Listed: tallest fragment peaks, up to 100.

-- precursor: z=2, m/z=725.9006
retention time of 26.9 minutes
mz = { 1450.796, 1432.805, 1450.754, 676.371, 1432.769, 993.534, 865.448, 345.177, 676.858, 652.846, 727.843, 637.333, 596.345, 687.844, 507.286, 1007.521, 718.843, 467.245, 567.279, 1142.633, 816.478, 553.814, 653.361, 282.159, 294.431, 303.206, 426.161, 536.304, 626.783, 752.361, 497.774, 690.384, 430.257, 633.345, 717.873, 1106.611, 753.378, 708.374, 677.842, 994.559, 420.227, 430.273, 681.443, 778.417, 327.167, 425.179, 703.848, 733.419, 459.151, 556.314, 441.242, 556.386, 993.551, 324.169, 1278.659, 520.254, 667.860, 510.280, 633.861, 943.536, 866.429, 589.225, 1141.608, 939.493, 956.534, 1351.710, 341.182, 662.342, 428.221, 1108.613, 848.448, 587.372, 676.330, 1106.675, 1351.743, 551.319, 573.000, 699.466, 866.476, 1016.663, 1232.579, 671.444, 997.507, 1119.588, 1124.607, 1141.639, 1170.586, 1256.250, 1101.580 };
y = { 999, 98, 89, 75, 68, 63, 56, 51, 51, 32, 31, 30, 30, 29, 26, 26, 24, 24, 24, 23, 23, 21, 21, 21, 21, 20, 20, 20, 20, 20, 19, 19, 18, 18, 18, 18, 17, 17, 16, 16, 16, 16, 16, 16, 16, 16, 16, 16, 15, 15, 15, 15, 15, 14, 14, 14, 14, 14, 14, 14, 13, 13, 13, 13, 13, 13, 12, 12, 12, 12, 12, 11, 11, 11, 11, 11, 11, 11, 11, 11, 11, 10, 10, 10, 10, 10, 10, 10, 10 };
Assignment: VSGTLKLDQAQYK
Conf.: 99%
Molecular formula: C64H107N17O21
Theoretical neutral mass: 1449.7827 Da
Error: +2.7 ppm
Cleavages seen: 9 of 12
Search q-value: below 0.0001
Taxon: Chryseobacterium nematophagum
Order taken from the database: S2-T4, Q9-A10
Identified fragments:
327.167,b4-H2O
345.177,b4
420.227,y3-H2O
507.286,b10++
553.814,y9++
637.333,y5
652.846,b12++
667.860,y12-NH3++
676.371,y12++
681.443,b7-H2O
752.361,y6
865.448,y7
993.534,y8
1106.611,y9
1124.607,b11-NH3
1141.608,b11
1351.710,y12
1450.796,p

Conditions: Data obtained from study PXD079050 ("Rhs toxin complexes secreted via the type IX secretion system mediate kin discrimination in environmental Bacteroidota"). Species sampled: Chryseobacterium nematophagum. Experimental condition: material: culture supernatant (secreted proteins); genotype: wild type; time: overnight culture; extract: TCA precipitation. Proteolysis: trypsin. Acquired on timsTOF HT.